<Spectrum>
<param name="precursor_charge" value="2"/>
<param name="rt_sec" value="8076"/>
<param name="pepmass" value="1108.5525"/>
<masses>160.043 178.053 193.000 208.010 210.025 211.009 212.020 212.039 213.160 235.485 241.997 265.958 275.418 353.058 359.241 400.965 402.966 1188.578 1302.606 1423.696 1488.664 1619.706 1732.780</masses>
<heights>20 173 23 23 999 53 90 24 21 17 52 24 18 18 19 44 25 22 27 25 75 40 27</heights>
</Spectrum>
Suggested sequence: VLIASIMGENEQQWEELAR [highly likely]
Elemental formula: C96H154N26O32S; Bond coverage: 7 of 18; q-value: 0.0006; Taxon: Escherichia coli; Precursor neutral mass: 2215.090 Da; Order not shown by the fragments: V1-L2, I3-S5, G8-E9, E11-E16, L17-R19
What each peak is:
  1488.664 y12
  1619.706 y13
  1302.606 y10
  1732.780 y14
  1188.578 y9
  213.160 b2
  359.241 y3

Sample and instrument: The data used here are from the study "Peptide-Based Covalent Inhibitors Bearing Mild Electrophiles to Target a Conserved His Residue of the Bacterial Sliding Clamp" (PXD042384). Biological source: Escherichia coli. Digestion enzyme: trypsin. The mass spectrometer used for acquisition was Q Exactive.